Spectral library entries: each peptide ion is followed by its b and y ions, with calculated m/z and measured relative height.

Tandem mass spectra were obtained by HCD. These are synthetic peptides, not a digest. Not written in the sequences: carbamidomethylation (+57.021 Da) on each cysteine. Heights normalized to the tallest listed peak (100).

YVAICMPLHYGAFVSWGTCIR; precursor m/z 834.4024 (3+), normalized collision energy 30
175.119 = 17 = y1
263.139 = 54 = b2
334.176 = 48 = b3
447.260 = 6 = b4
606.303 = 31 = y5
777.370 = 28 = y13²⁺
792.382 = 21 = y6
879.414 = 54 = y7
882.438 = 40 = y15²⁺
947.958 = 18 = y16²⁺
948.452 = 10 = b16²⁺
948.468 = 10 = b8
978.483 = 20 = y8
1027.974 = 56 = y17²⁺
1084.516 = 20 = y18²⁺
1120.034 = 100 = y19²⁺
1125.551 = 29 = y9
1253.609 = 34 = y11
1416.673 = 27 = y12

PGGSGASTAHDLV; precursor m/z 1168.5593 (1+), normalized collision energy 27
483.256 = 24 = y4
514.226 = 8 = b7
554.293 = 11 = y5
615.273 = 11 = b8
655.341 = 17 = y6
686.310 = 16 = b9
742.373 = 20 = y7
823.369 = 58 = b10
938.396 = 100 = b11
1014.485 = 16 = y11
1051.480 = 90 = b12

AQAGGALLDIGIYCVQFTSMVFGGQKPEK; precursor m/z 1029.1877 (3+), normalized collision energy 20
136.074 = 11 = immonium Y
147.113 = 13 = y1
200.103 = 58 = b2
271.140 = 31 = b3
276.155 = 6 = y2
328.162 = 14 = b4
373.208 = 11 = y3
456.220 = 34 = b6
569.304 = 44 = b7
682.388 = 30 = b8
743.405 = 16 = y7
797.415 = 30 = b9
890.473 = 13 = y8
910.499 = 27 = b10
1003.479 = 44 = y17²⁺
1088.532 = 100 = y19²⁺
1120.582 = 14 = y10
1145.074 = 46 = y20²⁺
1202.587 = 90 = y21²⁺
1243.668 = 17 = b13
1259.129 = 94 = y22²⁺
1308.662 = 18 = y12
1315.672 = 66 = y23²⁺
1351.190 = 17 = y24²⁺
1357.177 = 15 = b26²⁺
1379.701 = 27 = y25²⁺
1408.212 = 33 = y26²⁺
1443.730 = 45 = y27²⁺

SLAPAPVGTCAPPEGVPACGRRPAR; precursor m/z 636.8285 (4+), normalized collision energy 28
175.119 = 4 = y1
201.123 = 45 = b2
272.160 = 17 = b3
474.918 = 9 = y13³⁺
507.269 = 84 = y14³⁺
520.780 = 7 = y9²⁺
598.825 = 8 = y11²⁺
617.974 = 4 = y17³⁺
636.981 = 73 = y18³⁺
663.346 = 10 = y12²⁺
702.355 = 100 = y20³⁺
711.873 = 51 = y13²⁺
726.034 = 12 = y21³⁺
758.385 = 61 = y22³⁺
760.399 = 66 = y14²⁺
782.064 = 33 = y23³⁺
795.918 = 8 = y15²⁺
875.933 = 8 = y16²⁺
926.457 = 6 = y17²⁺
954.968 = 10 = y18²⁺
1053.028 = 4 = y20²⁺
1088.547 = 5 = y21²⁺

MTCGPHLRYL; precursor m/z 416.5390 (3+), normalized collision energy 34
132.102 = 100 = y1
295.165 = 9 = y2
351.208 = 33 = y5²⁺
399.735 = 27 = y6²⁺
428.245 = 51 = y7²⁺
451.266 = 31 = y3
508.261 = 39 = y8²⁺
558.785 = 17 = y9²⁺
564.350 = 59 = y4
701.409 = 48 = y5
798.462 = 41 = y6
855.484 = 71 = y7
1015.514 = 11 = y8